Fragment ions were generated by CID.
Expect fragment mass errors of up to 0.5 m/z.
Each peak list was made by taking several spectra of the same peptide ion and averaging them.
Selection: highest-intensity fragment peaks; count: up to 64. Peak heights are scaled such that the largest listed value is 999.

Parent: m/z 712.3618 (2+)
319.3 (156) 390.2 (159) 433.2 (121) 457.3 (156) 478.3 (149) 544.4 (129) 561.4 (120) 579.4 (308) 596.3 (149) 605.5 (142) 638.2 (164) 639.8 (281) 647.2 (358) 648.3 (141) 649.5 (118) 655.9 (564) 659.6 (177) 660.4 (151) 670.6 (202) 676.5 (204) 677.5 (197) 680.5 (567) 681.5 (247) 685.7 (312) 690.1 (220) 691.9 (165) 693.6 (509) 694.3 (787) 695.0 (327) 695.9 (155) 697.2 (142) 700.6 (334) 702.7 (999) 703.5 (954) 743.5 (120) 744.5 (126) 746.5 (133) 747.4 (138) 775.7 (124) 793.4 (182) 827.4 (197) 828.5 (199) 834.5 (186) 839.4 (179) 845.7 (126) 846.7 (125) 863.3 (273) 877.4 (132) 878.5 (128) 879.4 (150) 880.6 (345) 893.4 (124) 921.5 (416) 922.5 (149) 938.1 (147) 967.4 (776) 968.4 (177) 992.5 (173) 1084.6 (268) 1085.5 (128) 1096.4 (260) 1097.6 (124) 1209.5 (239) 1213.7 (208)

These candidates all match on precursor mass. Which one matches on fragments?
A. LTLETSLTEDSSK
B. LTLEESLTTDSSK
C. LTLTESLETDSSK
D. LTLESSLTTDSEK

Answer: D

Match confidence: 99%
Ion assignments:
- 967.4: y9
- 680.5: y6
- 655.9: y12^2
- 880.6: y8
- 579.4: y5
- 1096.4: y10
- 681.5: y6 iso1
- 1209.5: y11
- 827.4: b8-18
- 793.4: y7
- 968.4: y9 iso1
- 457.3: b4
- 478.3: y4
- 605.5: y11^2
- 544.4: b5
- 744.5: b7
- 1097.6: y10 iso1